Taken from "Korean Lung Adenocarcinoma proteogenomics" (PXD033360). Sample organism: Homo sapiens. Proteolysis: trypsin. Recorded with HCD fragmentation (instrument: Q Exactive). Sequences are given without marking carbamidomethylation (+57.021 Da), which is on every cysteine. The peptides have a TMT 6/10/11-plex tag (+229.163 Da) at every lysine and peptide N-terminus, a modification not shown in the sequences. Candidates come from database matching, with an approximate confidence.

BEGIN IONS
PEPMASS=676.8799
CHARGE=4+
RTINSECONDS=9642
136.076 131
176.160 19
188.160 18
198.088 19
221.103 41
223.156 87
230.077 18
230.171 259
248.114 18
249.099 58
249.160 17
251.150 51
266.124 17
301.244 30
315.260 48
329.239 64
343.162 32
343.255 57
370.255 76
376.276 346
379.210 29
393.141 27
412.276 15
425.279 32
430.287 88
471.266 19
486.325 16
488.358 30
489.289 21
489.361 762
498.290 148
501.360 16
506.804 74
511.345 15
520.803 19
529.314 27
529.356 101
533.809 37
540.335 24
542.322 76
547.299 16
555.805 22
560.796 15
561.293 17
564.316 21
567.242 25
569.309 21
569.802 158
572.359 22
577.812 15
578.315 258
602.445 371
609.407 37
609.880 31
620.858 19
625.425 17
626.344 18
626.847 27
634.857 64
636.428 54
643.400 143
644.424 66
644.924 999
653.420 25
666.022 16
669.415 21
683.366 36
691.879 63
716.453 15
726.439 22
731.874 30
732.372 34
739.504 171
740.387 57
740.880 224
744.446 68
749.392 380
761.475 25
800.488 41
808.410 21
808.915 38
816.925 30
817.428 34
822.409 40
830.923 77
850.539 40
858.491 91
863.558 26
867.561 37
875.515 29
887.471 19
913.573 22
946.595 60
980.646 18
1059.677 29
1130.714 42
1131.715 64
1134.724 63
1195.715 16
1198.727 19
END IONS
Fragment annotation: 376.276: y1, 489.361: y2, 602.445: y3, 739.504: y4, 370.255: y4^2, 867.561: y5, 980.646: y6, 572.359: y7^2, 329.239: b1, 430.287: b2, 529.356: b3, 643.400: b4, 744.446: b5, 858.491: b6, 850.539: y5-NH3, 412.276: b2-H2O, 511.345: b3-H2O, 726.439: b5-H2O, 301.244: a1, 501.360: a3, 716.453: a5, 343.162: internal-DLN, 379.210: internal-LQH, 393.141: internal-NDY, 136.076: immonium Y, 230.171: intact tag
Best match: VTVNTNM(ox)VDLNDYLQHILK
Confidence in the match: probable, 90%
Calculated mass: 2703.4671 Da
Protein: Coatomer subunit beta (COPB1, P53618)
Location: 853-871
Species: Homo sapiens
Measured neutral mass: 2703.490 Da